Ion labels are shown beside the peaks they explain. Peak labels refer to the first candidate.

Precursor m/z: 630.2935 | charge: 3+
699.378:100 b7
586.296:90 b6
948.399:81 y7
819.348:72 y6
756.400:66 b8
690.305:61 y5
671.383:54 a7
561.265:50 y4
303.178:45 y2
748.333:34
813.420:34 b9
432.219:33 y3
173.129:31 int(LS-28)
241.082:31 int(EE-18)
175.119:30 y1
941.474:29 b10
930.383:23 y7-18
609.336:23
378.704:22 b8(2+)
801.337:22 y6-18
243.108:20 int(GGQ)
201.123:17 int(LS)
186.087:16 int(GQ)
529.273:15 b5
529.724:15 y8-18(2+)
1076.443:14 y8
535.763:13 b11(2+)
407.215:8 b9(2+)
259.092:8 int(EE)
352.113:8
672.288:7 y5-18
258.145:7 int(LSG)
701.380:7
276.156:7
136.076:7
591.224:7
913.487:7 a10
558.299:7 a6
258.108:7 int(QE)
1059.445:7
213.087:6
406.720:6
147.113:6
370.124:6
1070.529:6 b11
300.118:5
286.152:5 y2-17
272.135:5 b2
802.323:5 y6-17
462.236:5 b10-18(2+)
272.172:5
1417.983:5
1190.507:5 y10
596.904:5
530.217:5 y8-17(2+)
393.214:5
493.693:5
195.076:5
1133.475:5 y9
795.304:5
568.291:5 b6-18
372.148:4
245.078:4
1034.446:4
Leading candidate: RDLSGGLGGQEEEEEQR - 99%
Modifications: none
Chemical formula: C74H121N25O33
Theoretical neutral mass: 1887.8559 Da
Error: +1.5 ppm
Intensity explained: 86%
Cleavages seen: 13 of 16
Source protein: INO80 complex subunit B (INO80B, Q9C086)
Measured neutral mass: 1887.859 Da

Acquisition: Source organism: Homo sapiens. Experimental condition: material: peripheral blood mononuclear cell nuclear extract; treatment: none (nuclear proteome); extract: nuclear extract, FASP digest; method: label-free, SAX fractionation; fraction: SAX pH 3. The technique used to fragment the peptides was HCD.